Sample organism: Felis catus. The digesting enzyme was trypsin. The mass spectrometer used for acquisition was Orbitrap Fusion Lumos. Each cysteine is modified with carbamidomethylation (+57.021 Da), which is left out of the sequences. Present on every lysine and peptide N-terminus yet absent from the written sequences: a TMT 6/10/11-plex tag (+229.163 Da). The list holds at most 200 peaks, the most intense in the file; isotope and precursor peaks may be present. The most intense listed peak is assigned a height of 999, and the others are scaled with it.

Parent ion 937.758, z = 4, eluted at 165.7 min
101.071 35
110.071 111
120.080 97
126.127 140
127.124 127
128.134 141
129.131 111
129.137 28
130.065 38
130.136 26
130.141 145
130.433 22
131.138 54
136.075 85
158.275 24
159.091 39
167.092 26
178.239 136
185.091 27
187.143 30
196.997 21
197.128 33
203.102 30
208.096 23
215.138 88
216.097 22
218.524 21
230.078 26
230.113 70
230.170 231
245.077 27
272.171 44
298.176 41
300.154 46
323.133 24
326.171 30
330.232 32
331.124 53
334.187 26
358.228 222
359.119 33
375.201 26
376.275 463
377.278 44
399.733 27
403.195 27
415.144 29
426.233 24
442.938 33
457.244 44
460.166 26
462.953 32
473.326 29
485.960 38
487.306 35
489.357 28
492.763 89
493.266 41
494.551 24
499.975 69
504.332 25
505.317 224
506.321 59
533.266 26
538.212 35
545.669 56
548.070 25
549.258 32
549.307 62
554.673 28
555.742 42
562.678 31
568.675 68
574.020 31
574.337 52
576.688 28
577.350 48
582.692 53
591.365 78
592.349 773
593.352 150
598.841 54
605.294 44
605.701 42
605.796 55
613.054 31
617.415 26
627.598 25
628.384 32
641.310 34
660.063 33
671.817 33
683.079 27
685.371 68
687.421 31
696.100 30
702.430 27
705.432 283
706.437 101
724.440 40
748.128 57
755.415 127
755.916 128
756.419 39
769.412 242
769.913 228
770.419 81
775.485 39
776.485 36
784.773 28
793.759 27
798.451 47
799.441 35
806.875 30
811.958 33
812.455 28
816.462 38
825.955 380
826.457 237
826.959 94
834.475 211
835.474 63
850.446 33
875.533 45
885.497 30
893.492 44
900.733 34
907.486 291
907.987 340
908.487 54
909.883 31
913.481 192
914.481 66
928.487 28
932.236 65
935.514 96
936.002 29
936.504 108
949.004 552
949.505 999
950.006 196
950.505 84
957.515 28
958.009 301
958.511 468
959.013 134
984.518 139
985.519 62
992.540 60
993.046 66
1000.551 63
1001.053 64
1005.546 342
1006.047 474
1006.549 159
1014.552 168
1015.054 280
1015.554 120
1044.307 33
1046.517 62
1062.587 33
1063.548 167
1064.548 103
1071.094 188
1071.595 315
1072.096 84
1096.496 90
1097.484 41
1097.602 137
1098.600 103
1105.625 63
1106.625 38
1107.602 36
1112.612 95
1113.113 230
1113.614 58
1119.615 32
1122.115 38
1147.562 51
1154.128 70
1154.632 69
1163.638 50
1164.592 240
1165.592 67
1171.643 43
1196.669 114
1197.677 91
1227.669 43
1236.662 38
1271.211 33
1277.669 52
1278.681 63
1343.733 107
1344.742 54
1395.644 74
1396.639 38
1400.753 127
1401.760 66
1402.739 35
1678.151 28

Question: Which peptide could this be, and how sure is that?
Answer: QPTELDALVFGHLYTILTTQLTNDELSEK - 99%

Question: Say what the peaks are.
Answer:
ion	m/z
imm(Q)	101.071
imm(H)	110.071
imm(F)	120.080
tag reporter	126.127
tag reporter	127.124
tag reporter	128.134
tag reporter	129.131
tag reporter	129.137
tag reporter	130.136
tag reporter	130.141
tag reporter	131.138
imm(Y)	136.075
internal-TT-H2O	185.091
internal-TI-CO	187.143
internal-TI-H2O	197.128
internal-TT	203.102
internal-TI	215.138
internal-TN	216.097
internal-ND	230.078
internal-TQ	230.113
tag ion	230.170
internal-DE	245.077
internal-LDA	300.154
a1	330.232
internal-TND	331.124
b1	358.228
internal-NDE	359.119
y1	376.275
y1 13C	377.278
internal-TNDE	460.166
y2-H2O	487.306
y2	505.317
y2 13C	506.321
y3-H2O	574.337
y3	592.349
y3 13C	593.352
b4	685.371
y4-H2O	687.421
y4	705.432
y4 13C	706.437
b12++	769.412
b12++ 13C	769.913
b12++ 13C2	770.419
b5	798.451
y5-H2O	816.462
b13++	825.955
b13++ 13C	826.457
b13++ 13C2	826.959
y5	834.475
y5 13C	835.474
b14++	907.486
b14++ 13C	907.987
b14++ 13C2	908.487
b6	913.481
b6 13C	914.481
b15-H2O++	949.004
y6	949.505
y6 13C	950.505
b15++	958.009
b15++ 13C	958.511
b15++ 13C2	959.013
b7	984.518
b7 13C	985.519
b16-H2O++	1005.546
b16-NH3++	1006.047
b16-NH3++ 13C	1006.549
b16++	1014.552
b16++ 13C	1015.054
b16++ 13C2	1015.554
y7-NH3	1046.517
b17-NH3++	1062.587
y7	1063.548
y7 13C	1064.548
b17++	1071.094
b17++ 13C	1071.595
b17++ 13C2	1072.096
b8	1097.602
b8 13C	1098.600
b18-H2O++	1112.612
b18-NH3++	1113.113
b18-NH3++ 13C	1113.614
y8-NH3	1147.562
b19-NH3++	1163.638
y8	1164.592
y8 13C	1165.592
b9	1196.669
b9 13C	1197.677
y9	1277.669
y9 13C	1278.681
b10	1343.733
b10 13C	1344.742
b11	1400.753
b11 13C	1401.760

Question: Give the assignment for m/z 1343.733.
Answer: You are looking at b10 at m/z 1343.733, which corresponds to the first 10 residues (QPTELDALVF), charge 1+.

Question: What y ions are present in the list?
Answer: y1, y2, y3, y4, y5, y6, y7, y8 and y9.